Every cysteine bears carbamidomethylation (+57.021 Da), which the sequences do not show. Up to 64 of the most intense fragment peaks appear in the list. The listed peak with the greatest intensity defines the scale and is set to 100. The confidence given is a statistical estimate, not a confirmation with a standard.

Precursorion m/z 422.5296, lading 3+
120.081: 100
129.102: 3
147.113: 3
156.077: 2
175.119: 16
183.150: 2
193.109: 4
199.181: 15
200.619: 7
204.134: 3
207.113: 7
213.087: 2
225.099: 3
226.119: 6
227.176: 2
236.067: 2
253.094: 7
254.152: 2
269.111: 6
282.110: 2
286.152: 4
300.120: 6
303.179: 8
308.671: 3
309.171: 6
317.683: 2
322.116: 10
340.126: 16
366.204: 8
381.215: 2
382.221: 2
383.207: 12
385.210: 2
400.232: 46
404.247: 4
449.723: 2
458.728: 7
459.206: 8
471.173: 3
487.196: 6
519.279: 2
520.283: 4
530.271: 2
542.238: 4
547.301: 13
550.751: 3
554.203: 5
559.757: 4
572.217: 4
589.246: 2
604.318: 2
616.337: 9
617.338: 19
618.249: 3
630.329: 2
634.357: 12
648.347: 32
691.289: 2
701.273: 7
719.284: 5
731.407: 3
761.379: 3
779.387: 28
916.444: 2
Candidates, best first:
  FSDHMTFPQR [0.99]
Modifications: none
Chemical formula: C56H80N16O16S
Backbone bonds with an ion: 8 of 9
Precursor neutral mass: 1264.567 Da
Residues the ladder does not order: S2-D3
Peak labels: 120.081 (F immonium) | 175.119 (y1) | 200.619 (y3²⁺) | 207.113 (a2) | 225.099 (internal DH-CO) | 226.119 (internal PQ) | 253.094 (internal DH) | 286.152 (y2-NH3) | 303.179 (y2) | 322.116 (internal SDH-H2O) | 340.126 (internal SDH) | 382.221 (y3-H2O) | 383.207 (y3-NH3) | 400.232 (y3) | 449.723 (y7-H2O²⁺) | 458.728 (y7²⁺) | 487.196 (b4) | 530.271 (y4-NH3) | 547.301 (y4) | 550.751 (y9-H2O²⁺) | 559.757 (y9²⁺) | 648.347 (y5) | 691.289 (a6) | 701.273 (b6-H2O) | 719.284 (b6) | 761.379 (y6-H2O) | 779.387 (y6) | 916.444 (y7)

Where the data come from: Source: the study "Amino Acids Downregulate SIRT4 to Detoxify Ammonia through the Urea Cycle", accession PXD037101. Biological source: Mus musculus. The study asks how amino acids regulate ammonia removal and shows that SIRT4 removes lysine carbamylation from ornithine transcarbamylase (OTC K307) to inactivate it. These two runs are carbamyl-lysine-enriched peptide analyses of mouse liver, used to screen for carbamylated proteins. Conditions of this sample: material: liver; extract: carbamyl-lysine peptide immunoenrichment. Enzyme: trypsin. The measurements used Orbitrap Fusion Lumos as the mass spectrometer and HCD for fragmentation.